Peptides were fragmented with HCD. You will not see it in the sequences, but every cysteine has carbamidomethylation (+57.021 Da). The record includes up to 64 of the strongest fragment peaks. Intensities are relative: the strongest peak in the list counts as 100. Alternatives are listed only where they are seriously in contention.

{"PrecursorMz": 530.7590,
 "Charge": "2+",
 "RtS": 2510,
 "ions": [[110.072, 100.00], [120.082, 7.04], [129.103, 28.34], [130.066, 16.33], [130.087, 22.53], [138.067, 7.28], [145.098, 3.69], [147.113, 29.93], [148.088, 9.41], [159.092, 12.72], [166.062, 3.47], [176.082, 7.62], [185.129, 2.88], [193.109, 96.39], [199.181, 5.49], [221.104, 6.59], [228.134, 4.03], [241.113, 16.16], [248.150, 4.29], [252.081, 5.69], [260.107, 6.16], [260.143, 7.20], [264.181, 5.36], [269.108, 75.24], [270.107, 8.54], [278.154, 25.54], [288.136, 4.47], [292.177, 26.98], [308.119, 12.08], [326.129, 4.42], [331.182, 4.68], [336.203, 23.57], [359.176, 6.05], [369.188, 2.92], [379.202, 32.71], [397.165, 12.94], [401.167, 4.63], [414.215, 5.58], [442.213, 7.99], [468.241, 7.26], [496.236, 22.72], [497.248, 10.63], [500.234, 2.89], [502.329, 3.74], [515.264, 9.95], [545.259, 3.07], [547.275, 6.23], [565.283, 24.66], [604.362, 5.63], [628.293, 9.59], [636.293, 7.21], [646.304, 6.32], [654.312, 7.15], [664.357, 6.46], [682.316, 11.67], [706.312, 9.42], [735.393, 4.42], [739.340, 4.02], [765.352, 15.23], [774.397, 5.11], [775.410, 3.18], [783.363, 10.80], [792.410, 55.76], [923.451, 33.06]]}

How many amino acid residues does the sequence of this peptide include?
Length: 9 residues.

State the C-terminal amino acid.
The residue is lysine (K).

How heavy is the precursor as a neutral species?
1059.503 Da [(m/z − 1.00728) × 2].

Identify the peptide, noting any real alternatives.
HMGAVWTMK (prob. 99%)

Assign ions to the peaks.
110.072  immonium H
129.103  y_1-H2O
130.087  y_1-NH3
147.113  y_1
159.092  immonium W
228.134  int(GAV)
241.113  a_2
260.107  int(MGA)
260.143  y_2-H2O
269.108  b_2
278.154  y_2
288.136  int(WT)
308.119  b_3-H2O
326.129  b_3
359.176  int(MGAV)
379.202  y_3
397.165  b_4
414.215  int(GAVW)
468.241  a_5
496.236  b_5
547.275  y_4-H2O
565.283  y_4
664.357  y_5
682.316  b_6
735.393  y_6
765.352  b_7-H2O
774.397  y_7-H2O
783.363  b_7
792.410  y_7
923.451  y_8

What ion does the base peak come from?
The ion at m/z 110.072 is immonium H, corresponding to the immonium ion of histidine.

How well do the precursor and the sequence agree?
Calculation gives m/z 530.7570, hence an error of +3.8 ppm.

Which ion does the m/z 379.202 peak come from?
You are looking at y_3 at m/z 379.202, which corresponds to the last 3 residues (TMK), charge 1+.